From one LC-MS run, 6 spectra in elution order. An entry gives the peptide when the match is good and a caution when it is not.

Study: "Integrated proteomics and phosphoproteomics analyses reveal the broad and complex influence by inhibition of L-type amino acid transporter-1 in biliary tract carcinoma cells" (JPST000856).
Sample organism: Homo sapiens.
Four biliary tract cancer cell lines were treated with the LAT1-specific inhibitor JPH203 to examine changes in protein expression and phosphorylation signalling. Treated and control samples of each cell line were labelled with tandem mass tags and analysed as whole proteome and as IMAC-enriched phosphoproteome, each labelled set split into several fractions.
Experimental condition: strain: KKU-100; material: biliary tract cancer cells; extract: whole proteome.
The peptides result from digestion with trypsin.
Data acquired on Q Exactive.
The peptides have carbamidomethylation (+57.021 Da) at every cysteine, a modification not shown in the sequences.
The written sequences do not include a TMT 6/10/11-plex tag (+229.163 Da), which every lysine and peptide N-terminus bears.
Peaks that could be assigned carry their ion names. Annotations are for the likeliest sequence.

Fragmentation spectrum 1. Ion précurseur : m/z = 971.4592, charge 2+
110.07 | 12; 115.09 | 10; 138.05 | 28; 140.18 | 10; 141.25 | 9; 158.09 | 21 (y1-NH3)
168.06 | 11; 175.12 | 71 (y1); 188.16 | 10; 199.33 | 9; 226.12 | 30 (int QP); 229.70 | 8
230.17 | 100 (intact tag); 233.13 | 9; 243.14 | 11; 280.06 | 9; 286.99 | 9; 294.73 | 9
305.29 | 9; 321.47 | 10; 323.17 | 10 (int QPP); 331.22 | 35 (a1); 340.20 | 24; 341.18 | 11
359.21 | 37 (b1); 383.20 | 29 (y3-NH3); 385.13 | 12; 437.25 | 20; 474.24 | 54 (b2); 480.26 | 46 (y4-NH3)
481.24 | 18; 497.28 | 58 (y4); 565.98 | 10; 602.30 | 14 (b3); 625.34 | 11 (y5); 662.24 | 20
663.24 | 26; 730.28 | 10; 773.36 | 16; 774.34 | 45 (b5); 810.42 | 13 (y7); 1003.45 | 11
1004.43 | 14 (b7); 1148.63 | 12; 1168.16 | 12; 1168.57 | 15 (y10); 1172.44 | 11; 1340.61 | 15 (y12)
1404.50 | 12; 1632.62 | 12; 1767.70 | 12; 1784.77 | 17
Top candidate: EN[Deamidated]QGDETQGQQPPQR
Conf.: 99%
Molecular formula: C75[13C]4H125N24[15N]O32 | Order not shown by the fragments: G4-D5, E6-T7, G9-Q10, P12-Q14

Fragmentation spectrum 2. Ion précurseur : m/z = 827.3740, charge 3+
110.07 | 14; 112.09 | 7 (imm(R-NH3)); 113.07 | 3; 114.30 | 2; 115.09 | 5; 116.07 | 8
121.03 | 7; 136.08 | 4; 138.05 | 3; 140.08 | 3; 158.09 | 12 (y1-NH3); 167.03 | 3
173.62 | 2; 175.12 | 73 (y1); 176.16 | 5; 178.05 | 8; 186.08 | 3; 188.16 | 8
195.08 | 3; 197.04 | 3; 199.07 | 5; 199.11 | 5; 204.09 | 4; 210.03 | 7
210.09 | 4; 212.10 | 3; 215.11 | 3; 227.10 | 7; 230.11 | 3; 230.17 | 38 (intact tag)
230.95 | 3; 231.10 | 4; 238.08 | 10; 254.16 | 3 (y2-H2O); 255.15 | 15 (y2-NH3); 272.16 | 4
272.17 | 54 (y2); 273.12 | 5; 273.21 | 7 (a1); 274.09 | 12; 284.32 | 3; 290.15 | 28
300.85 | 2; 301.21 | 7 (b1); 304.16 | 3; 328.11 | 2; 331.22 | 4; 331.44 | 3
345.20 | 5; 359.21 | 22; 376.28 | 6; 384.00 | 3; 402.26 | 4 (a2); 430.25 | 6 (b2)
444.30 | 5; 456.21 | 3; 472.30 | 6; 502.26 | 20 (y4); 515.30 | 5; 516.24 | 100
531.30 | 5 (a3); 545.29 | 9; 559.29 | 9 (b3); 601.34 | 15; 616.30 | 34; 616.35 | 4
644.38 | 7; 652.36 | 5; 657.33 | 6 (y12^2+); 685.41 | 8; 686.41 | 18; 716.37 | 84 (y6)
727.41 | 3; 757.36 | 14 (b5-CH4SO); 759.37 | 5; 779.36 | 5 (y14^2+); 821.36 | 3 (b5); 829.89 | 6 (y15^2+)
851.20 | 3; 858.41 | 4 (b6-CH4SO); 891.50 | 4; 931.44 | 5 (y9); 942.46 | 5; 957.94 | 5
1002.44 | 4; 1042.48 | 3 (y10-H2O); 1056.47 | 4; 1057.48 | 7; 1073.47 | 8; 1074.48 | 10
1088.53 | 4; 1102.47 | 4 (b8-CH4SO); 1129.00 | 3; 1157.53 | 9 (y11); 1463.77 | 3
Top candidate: AEEM[Oxidation]DTEDRPEASGVDTEPR isolated at M+1
Conf.: 99%
Molecular formula: C96[13C]4H160N27[15N]O43S | Order not shown by the fragments: M4-D5, E7-D8, P10-E11, A12-G14, V15-D16, T17-E18

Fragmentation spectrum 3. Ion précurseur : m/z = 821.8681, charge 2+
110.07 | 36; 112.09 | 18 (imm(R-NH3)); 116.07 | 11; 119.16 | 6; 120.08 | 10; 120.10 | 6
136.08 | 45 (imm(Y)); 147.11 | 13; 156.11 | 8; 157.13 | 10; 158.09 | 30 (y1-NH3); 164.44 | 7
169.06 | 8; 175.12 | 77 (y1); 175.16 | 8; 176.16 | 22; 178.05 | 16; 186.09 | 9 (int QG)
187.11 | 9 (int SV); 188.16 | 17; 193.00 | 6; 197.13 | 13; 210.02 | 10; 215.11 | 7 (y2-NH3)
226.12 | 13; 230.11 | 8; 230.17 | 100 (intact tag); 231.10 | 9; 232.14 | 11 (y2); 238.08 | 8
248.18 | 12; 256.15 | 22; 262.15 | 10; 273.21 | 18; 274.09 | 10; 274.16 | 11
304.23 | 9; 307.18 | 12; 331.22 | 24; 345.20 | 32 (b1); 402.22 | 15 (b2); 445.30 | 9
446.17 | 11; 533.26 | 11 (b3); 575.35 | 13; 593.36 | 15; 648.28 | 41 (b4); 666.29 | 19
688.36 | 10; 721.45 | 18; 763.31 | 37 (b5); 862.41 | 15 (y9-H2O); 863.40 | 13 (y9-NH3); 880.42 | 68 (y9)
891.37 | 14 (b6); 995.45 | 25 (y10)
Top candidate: DGMDN[Deamidated]QGGYGSVGR
Conf.: 99%
Molecular formula: C63[13C]4H104N19[15N]O26S | Order not shown by the fragments: G7-V12

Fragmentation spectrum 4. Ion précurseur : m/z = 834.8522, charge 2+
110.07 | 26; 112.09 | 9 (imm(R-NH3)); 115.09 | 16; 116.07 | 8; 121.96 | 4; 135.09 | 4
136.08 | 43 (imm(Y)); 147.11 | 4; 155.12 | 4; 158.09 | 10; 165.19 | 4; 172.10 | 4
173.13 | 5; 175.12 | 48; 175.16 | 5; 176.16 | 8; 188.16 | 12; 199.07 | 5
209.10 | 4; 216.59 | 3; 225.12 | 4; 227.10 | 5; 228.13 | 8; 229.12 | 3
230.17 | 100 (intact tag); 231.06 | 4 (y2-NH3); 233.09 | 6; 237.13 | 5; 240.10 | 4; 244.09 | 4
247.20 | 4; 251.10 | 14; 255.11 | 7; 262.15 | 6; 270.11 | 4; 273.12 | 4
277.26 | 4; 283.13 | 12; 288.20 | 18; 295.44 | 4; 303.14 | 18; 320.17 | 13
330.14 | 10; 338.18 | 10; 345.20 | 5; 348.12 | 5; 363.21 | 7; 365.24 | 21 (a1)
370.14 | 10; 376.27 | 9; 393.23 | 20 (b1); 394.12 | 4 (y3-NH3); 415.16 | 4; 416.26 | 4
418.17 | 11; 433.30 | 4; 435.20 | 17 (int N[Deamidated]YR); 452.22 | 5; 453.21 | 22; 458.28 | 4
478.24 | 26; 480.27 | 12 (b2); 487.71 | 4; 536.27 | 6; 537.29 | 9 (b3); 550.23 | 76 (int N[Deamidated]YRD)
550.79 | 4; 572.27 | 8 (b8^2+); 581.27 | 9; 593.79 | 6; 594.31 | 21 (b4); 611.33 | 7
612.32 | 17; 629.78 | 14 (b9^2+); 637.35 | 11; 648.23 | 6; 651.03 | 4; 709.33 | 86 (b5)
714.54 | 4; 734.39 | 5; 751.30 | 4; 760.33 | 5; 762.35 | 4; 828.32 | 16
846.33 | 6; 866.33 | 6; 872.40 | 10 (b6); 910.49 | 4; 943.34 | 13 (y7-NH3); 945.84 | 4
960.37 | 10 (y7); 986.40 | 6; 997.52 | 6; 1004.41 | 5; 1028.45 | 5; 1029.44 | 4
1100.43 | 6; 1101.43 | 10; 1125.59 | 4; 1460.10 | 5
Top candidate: YSGGN[Deamidated]YRDN[Deamidated]YDN
Conf.: 70%
Alternatives: YSGGN[Deamidated]YRDNYDN[Deamidated] - 25%

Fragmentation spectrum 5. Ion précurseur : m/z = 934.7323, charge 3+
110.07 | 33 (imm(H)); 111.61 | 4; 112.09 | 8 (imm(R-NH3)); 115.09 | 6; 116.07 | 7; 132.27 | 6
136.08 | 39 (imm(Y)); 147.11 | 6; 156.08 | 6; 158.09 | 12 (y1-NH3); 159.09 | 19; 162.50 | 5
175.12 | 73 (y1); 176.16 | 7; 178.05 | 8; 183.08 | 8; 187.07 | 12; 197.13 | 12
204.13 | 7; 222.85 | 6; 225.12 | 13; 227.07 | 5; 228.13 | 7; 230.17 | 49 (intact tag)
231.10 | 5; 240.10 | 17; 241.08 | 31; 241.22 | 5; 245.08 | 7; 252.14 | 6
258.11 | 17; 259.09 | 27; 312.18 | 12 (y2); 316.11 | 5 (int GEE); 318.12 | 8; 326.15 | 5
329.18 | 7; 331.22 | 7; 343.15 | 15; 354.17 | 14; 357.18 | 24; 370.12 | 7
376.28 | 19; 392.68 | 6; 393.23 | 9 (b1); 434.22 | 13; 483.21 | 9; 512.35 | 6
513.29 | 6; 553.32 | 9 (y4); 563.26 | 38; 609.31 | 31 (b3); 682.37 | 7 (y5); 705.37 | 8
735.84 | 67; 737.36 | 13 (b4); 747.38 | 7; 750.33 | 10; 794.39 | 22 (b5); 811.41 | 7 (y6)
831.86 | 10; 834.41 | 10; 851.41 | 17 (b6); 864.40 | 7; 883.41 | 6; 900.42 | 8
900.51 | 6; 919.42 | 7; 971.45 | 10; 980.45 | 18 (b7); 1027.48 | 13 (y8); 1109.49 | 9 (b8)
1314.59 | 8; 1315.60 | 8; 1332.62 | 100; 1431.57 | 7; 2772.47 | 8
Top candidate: YTDQGGEEEEDYESEEQ[Deamidated]LQHR isolated at M+1
Conf.: 80%

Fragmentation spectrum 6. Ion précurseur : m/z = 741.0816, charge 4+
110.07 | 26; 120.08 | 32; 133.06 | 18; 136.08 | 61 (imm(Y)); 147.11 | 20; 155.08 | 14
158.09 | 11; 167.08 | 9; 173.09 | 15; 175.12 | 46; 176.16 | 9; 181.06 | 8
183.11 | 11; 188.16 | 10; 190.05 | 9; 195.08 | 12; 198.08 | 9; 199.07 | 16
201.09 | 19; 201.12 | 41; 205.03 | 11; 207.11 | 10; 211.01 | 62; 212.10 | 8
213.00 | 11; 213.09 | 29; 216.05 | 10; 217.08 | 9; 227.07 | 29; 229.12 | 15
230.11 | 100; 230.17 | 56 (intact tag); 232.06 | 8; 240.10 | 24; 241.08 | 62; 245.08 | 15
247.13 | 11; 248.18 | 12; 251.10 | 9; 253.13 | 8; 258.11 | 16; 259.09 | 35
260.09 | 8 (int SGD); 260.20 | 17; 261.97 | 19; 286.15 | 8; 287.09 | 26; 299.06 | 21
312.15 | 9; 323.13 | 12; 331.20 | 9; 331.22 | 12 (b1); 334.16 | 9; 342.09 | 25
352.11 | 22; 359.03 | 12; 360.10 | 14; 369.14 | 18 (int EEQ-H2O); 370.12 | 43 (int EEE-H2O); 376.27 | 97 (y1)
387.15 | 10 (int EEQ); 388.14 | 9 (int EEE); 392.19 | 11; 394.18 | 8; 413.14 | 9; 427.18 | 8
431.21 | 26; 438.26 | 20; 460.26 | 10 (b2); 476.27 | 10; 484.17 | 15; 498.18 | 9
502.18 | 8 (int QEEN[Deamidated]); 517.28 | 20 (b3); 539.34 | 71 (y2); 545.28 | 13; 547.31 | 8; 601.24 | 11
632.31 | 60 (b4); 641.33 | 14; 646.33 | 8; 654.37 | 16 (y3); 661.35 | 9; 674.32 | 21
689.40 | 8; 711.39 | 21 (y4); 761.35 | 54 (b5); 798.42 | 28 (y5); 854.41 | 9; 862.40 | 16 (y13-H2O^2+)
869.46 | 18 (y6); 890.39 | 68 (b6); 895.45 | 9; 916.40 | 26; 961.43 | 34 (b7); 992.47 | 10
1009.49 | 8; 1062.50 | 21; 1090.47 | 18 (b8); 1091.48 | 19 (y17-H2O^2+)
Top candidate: TEGDEEAEEEQEEN[Deamidated]LEASGDYK isolated at M+1
Conf.: 70%
Alternatives: TEGDEEAEEEQ[Deamidated]EENLEASGDYK isolated at M+1 - 15%